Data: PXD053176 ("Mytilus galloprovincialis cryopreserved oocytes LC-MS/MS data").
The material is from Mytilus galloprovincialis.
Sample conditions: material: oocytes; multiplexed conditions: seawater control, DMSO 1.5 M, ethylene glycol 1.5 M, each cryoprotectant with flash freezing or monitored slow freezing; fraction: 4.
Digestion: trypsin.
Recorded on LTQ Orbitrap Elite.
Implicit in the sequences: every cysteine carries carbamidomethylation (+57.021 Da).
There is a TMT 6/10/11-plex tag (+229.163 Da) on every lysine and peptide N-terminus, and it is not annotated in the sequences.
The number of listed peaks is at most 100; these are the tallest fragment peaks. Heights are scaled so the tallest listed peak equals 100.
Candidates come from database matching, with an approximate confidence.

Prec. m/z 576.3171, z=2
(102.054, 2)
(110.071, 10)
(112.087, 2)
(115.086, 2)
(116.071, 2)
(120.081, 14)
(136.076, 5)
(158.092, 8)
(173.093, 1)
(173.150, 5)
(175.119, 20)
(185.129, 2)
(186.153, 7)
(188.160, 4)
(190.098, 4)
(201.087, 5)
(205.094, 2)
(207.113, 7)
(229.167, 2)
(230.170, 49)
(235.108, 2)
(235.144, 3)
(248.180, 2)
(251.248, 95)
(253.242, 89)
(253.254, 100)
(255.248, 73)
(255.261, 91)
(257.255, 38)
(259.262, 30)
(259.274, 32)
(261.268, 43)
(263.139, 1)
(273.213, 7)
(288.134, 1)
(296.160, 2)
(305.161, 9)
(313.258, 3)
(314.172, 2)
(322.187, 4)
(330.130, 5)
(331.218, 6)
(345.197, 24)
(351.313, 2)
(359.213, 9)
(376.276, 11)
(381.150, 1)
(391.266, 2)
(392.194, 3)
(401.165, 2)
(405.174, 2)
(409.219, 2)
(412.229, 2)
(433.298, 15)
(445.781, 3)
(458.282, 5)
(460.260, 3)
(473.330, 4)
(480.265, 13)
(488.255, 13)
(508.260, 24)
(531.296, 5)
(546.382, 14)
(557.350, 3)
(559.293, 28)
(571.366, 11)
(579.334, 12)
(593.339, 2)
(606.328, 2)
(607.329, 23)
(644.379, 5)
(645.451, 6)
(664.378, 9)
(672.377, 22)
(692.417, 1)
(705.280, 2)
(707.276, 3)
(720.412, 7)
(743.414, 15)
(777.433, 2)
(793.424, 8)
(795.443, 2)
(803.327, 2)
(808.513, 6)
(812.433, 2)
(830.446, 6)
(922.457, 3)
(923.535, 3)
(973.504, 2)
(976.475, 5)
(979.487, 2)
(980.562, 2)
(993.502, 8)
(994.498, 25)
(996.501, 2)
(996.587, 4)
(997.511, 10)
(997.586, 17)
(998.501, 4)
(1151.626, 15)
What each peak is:
175.119	y1 +R
322.187	y2 +F
409.219	y3 +S
593.339	y5 +LA
664.378	y6 +A
793.424	y7 +E
359.213	b1 +E
488.255	b2 +E
559.293	b3 +A
672.377	b4 +L
743.414	b5 +A
830.446	b6 +S
158.092	y1-17
305.161	y2-17
392.194	y3-17
812.433	b6-18
331.218	a1
460.260	a2
531.296	a3
644.379	a4
1151.626	parent
102.054	immonium E
112.087	immonium R-17
120.081	immonium F
230.170	tag ion
Peptide candidates:
  EEALASFR (0.99)
Modified residues: only the fixed ones
Monoisotopic mass: 1150.6185 Da
Precursor mass error: +1.0 ppm
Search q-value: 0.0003
Source protein: RNA helicase (MGAL_10B055358, A0A8B6C6W9)
Protein's organism: Mytilus galloprovincialis
Order not fixed by the main ion series: none